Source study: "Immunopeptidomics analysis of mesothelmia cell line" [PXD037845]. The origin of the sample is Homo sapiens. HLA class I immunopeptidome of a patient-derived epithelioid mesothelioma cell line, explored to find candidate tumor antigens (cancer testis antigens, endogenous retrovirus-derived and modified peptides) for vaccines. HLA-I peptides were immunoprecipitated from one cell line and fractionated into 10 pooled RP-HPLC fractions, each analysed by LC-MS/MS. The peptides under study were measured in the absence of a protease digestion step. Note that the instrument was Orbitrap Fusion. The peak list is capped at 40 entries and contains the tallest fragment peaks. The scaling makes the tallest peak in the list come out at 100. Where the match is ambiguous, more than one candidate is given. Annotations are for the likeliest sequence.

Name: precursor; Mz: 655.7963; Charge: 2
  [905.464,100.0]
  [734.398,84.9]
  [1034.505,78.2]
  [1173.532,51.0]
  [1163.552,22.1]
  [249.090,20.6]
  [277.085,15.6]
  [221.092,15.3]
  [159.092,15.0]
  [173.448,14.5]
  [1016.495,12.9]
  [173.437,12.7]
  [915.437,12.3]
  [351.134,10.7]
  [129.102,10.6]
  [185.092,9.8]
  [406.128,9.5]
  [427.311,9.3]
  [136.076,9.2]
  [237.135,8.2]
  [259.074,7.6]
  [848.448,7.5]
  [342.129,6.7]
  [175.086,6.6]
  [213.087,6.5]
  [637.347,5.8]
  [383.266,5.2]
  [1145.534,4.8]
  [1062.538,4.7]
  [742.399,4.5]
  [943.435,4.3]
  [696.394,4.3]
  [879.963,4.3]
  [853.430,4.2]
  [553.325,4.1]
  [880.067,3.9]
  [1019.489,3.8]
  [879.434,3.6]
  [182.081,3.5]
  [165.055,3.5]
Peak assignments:
m/z 182.081: y(1)
m/z 637.347: y(4)
m/z 734.398: y(5)
m/z 848.448: y(6)
m/z 905.464: y(7)
m/z 1034.505: y(8)
m/z 1163.552: y(9)
m/z 277.085: b(2)
m/z 406.128: b(3)
m/z 943.435: b(8)
m/z 1016.495: y(8)-H2O
m/z 1145.534: y(9)-H2O
m/z 213.087: b(2)-CH4SO
m/z 259.074: b(2)-H2O
m/z 342.129: b(3)-CH4SO
m/z 879.434: b(8)-CH4SO
m/z 249.090: a(2)
m/z 915.437: a(8)
m/z 553.325: internal-PRLW
m/z 136.076: Imm-Y
m/z 159.092: Imm-W
ID: M[+15.9949]EEGNPRLWY 0.99
Mods: oxidation on M1 | Formula: C58H83N15O18S | Theoretical neutral mass: 1309.5761 Da | Precursor error: +1.5 ppm | Share of listed intensity explained: 70% | Protein match: Serine incorporator 3 (SERINC3, Q13530) | Species: Homo sapiens | Measured neutral mass: 1309.578 Da